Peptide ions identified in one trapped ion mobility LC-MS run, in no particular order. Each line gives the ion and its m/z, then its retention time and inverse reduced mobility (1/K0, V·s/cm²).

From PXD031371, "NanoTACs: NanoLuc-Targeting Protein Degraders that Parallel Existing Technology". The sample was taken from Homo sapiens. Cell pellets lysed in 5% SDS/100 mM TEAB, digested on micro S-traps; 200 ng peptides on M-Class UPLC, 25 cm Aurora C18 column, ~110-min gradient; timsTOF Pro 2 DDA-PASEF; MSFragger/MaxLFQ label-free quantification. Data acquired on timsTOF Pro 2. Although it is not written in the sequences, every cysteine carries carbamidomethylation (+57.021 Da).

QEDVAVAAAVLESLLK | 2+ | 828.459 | 115.0 min | 1.059
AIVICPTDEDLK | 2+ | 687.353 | 69.1 min | 0.925
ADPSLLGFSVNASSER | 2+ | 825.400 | 86.9 min | 1.066
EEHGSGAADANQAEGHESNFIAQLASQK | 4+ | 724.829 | 72.1 min | 0.919
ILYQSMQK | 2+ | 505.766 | 43.9 min | 0.820
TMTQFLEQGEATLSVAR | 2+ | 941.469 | 96.2 min | 1.108
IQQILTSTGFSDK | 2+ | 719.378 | 69.2 min | 0.977
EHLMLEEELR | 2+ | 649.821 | 64.4 min | 0.919
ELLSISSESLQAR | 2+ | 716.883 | 77.4 min | 0.993
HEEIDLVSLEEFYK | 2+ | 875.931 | 96.9 min | 1.068
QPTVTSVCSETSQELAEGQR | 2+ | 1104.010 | 67.0 min | 1.165
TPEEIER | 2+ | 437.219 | 46.4 min | 0.783
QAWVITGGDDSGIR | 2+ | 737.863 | 73.1 min | 0.976
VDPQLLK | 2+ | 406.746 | 49.4 min | 0.738
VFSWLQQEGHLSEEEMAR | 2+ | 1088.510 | 88.6 min | 1.225
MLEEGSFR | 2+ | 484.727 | 49.9 min | 0.789
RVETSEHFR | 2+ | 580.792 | 11.6 min | 0.879
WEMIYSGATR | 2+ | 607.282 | 69.7 min | 0.872
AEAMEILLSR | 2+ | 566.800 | 80.6 min | 0.852
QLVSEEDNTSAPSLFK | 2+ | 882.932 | 76.1 min | 1.063
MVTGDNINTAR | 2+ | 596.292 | 40.7 min | 0.863
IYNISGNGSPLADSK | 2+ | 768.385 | 63.9 min | 0.984
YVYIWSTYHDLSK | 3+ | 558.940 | 83.0 min | 0.831
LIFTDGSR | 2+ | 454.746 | 53.0 min | 0.787
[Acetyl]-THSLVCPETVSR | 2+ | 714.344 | 55.4 min | 0.932
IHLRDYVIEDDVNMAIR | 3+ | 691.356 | 87.5 min | 0.862
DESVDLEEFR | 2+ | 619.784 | 75.0 min | 0.894
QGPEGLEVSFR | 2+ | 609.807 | 69.3 min | 0.885
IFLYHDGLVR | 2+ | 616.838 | 51.6 min | 0.897
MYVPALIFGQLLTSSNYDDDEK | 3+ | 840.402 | 114.5 min | 0.998
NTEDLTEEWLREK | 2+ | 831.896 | 75.2 min | 1.070
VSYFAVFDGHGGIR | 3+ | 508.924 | 83.9 min | 0.826
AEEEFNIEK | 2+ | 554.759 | 49.5 min | 0.846
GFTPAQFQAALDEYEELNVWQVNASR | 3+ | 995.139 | 112.2 min | 1.012
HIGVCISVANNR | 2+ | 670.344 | 50.3 min | 0.938
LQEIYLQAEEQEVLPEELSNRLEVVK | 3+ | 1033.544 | 102.3 min | 1.047
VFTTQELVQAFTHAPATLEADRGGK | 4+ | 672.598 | 100.9 min | 0.910
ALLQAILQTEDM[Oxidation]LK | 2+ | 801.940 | 103.1 min | 1.099
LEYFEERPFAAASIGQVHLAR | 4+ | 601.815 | 89.5 min | 0.906
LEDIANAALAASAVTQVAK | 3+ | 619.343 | 94.9 min | 0.941
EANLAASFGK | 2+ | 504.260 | 51.7 min | 0.799
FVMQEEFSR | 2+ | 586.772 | 65.5 min | 0.878
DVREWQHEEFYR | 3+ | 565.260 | 60.5 min | 0.817
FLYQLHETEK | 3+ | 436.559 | 52.5 min | 0.748
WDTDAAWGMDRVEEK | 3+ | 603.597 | 75.7 min | 0.891
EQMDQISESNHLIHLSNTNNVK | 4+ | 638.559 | 66.0 min | 0.875
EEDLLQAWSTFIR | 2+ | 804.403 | 112.0 min | 1.030
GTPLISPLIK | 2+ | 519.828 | 77.8 min | 0.853